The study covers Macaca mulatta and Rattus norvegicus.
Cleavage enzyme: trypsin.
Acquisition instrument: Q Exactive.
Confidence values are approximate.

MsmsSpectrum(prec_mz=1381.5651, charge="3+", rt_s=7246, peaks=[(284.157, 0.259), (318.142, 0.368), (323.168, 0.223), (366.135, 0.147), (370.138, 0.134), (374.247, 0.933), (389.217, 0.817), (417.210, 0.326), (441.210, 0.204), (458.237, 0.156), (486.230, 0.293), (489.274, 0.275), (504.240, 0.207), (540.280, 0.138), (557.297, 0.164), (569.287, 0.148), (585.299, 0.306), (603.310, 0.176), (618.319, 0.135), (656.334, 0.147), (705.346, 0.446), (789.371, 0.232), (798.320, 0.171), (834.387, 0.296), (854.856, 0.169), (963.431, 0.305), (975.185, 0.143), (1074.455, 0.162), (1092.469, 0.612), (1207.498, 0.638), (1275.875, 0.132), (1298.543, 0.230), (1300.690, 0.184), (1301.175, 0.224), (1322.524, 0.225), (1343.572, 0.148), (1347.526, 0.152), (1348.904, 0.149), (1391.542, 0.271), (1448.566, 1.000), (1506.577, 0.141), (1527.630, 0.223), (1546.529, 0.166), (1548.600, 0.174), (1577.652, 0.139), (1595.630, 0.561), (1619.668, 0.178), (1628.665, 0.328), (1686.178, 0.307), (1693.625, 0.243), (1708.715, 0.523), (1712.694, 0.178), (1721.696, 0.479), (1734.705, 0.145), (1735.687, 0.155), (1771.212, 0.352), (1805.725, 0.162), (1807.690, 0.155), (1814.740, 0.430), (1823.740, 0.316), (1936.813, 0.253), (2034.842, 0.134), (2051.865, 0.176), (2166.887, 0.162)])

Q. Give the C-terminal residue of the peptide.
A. Residue: arginine (R).

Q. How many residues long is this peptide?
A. The peptide has 39 residues.

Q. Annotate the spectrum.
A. 374.247 = y3 +AKR, 489.274 = y4 +D, 618.319 = y5 +E, 705.346 = y6 +S, 834.387 = y7 +E, 963.431 = y8 +E, 1092.469 = y9 +E, 1207.498 = y10 +D, 1322.524 = y11 +D, 1546.529 = y13 +GS[+79.9663], 1347.526 = y23²⁺, 318.142 = b3 +YGP, 417.210 = b4 +V, 504.240 = b5 +S, 603.310 = b6 +V, 789.371 = b8 +AD, 1074.455 = y9-H2O, 1391.542 = y12-H3PO4, 1448.566 = y13-H3PO4, 1595.630 = y14-H3PO4, 798.320 = y14-H3PO4²⁺, 1708.715 = y15-H3PO4, 854.856 = y15-H3PO4²⁺, 1823.740 = y16-H3PO4, 1936.813 = y17-H3PO4, 2051.865 = y18-H3PO4, 2166.887 = y19-H3PO4, 1298.543 = y23-H3PO4²⁺, 1527.630 = y29-H3PO4²⁺, 1628.665 = y31-H3PO4²⁺, 1686.178 = y32-H3PO4²⁺, 1721.696 = y33-H3PO4²⁺, 1814.740 = y35-H3PO4²⁺, 486.230 = b5-H2O, 585.299 = b6-H2O, 656.334 = b7-H2O, 389.217 = a4, 1348.904 = precursor-H3PO4³⁺, 284.157 = int PVS, 569.287 = int PVSVAD

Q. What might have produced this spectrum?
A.
- YGPVSVADTTGSGAADAKDDDDIDLFGS[+79.9663]DDEEESEDAKR (90%)

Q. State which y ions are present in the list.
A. y3, y4, y5, y6, y7, y8, y9, y10, y11, y13 and y23.

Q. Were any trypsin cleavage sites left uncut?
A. Uncut after K18 and K38; total 2.

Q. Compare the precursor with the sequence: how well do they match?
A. The m/z should be 1381.5713 in theory, so the error is -4.5 ppm.

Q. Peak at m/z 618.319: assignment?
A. You are looking at y5 at m/z 618.319, which corresponds to the last 5 residues (EDAKR), charge 1+.